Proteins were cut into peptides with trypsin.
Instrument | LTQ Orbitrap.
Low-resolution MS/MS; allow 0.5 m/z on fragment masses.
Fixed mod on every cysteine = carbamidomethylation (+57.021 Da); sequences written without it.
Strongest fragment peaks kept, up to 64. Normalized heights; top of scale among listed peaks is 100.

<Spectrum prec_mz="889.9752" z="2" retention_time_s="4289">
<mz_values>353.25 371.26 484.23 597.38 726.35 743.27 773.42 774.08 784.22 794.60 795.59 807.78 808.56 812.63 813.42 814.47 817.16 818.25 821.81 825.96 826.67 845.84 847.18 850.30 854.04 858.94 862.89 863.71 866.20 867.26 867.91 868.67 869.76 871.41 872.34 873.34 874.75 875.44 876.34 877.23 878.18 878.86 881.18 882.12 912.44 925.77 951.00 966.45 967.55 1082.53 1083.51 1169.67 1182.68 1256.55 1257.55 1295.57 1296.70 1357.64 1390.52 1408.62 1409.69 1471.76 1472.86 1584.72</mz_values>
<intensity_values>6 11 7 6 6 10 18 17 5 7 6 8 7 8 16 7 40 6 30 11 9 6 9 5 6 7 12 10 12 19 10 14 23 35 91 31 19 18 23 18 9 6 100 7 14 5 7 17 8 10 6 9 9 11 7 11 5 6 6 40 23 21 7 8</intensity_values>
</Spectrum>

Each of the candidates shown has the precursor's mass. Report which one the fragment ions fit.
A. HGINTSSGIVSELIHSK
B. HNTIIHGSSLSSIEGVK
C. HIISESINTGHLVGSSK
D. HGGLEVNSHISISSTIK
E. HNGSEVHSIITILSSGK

Candidate A.

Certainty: 99%
Ion assignments:
y3-H2O 353.25
y3 371.26
y4 484.23
y5 597.38
y6 726.35
b15^2 773.42
y7 813.42
y7 13C 814.47
b16^2 817.16
y16^2 821.81
b9-NH3 850.30
b9 867.26
p-H2O^2 881.18
y8 912.44
b10 966.45
b10 13C 967.55
y10 1082.53
y10 13C 1083.51
y11 1169.67
b12 1182.68
y12 1256.55
y12 13C 1257.55
b13 1295.57
b13 13C 1296.70
y13 1357.64
b14-H2O 1390.52
b14 1408.62
b14 13C 1409.69
y14 1471.76
y14 13C 1472.86
y15 1584.72